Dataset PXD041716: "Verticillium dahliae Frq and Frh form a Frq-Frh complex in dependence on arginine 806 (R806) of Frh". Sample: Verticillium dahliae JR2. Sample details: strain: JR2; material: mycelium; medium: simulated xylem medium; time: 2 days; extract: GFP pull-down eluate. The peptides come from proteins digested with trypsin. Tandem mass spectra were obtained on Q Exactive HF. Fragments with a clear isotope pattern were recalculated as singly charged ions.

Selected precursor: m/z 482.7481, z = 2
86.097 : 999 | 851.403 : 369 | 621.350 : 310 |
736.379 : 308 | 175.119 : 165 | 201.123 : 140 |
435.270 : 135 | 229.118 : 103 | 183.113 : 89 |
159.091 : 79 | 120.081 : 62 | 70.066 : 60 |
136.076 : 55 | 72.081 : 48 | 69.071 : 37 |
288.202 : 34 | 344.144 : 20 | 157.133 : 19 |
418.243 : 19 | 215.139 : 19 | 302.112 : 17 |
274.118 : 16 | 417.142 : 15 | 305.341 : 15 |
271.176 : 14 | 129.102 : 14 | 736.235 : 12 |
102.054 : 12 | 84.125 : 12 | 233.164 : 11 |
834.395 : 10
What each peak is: 175.119 y_1; 288.202 y_2; 435.270 y_3; 621.350 y_4; 736.379 y_5; 851.403 y_6; 229.118 b_2; 344.144 b_3; 271.176 y_2-NH3; 418.243 y_3-NH3; 201.123 a_2; 274.118 int(DW-CO); 302.112 int(DW); 417.142 int(DDW); 86.097 immonium L/I; 120.081 immonium F; 159.091 immonium W
First choice: IDDWFLR (confidence 99%)
Molecular formula: C46H65N11O12; Precursor mass error: +0.2 ppm; Matched intensity: 87%; Bond coverage: 6 of 6; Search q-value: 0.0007; Stretches of unproven order: none